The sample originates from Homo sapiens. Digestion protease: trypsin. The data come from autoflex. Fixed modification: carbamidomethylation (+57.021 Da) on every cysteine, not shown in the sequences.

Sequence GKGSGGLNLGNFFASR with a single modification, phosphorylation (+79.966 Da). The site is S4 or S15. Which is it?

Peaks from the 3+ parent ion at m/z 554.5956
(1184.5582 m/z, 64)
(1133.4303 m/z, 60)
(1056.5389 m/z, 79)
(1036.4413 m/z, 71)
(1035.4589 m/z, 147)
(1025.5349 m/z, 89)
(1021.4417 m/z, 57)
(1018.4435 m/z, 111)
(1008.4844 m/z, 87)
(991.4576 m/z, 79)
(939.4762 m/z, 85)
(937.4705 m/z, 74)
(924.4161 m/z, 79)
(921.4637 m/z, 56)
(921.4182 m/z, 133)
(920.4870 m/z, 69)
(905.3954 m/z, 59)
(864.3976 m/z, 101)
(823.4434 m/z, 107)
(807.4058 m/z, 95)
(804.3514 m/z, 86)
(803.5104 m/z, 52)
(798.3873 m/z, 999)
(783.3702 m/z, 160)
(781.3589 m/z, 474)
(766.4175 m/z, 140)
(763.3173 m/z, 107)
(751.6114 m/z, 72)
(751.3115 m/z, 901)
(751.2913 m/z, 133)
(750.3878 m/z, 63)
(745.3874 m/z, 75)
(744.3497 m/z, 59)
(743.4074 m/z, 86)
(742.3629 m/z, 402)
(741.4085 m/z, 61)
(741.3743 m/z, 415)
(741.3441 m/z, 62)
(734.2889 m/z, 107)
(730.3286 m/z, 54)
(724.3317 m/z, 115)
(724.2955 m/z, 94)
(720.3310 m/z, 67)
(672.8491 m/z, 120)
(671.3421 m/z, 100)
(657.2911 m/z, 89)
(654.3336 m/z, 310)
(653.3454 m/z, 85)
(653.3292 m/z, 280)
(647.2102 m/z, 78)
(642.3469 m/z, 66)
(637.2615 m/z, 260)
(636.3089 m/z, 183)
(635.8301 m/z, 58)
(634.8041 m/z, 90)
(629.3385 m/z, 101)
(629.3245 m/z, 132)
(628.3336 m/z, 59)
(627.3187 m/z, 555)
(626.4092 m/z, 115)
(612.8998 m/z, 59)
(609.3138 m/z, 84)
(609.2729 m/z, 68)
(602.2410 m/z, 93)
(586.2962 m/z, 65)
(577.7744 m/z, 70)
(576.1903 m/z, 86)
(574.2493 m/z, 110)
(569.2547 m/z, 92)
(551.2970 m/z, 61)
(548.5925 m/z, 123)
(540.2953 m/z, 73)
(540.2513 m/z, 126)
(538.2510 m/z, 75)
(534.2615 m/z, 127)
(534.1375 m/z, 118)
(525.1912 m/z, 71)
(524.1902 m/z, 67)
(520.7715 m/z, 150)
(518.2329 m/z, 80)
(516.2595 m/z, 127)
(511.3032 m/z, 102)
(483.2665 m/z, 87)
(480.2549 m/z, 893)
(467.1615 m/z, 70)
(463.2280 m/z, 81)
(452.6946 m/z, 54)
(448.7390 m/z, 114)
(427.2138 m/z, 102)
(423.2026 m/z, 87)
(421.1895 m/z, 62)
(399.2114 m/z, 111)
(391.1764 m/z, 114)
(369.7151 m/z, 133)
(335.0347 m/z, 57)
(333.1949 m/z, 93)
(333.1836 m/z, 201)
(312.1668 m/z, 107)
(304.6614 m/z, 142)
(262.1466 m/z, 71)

Agreement with y(4) at 480.2549, b(8) at 751.3115 and y(7) at 798.3873 is found for S4 but not for S15. The modification resides on S4; written in full, GKGS[Phospho]GGLNLGNFFASR.

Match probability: 99%
Peak annotations: {"262.1466": "y(2)", "312.1668": "b(4)-H3PO4", "333.1836": "y(3)", "452.6946": "b(10)-NH3++", "463.2280": "y(4)-NH3", "467.1615": "b(5)", "480.2549": "y(4)", "518.2329": "b(11)++", "524.1902": "b(6)", "548.5925": "prec-H2O+++", "609.2729": "a(7)", "609.3138": "y(5)-H2O", "627.3187": "y(5)", "637.2615": "b(7)", "653.3292": "b(8)-H3PO4", "724.3317": "y(6)-NH3", "730.3286": "y(14)-NH3++", "734.2889": "b(8)-NH3", "741.3743": "y(6)", "744.3497": "b(15)++", "751.3115": "b(8)", "766.4175": "b(9)-H3PO4", "781.3589": "y(7)-NH3", "798.3873": "y(7)", "823.4434": "b(10)-H3PO4", "864.3976": "b(9)", "921.4182": "b(10)", "937.4705": "b(11)-H3PO4", "1008.4844": "y(9)-NH3", "1018.4435": "b(11)-NH3", "1025.5349": "y(9)", "1035.4589": "b(11)"}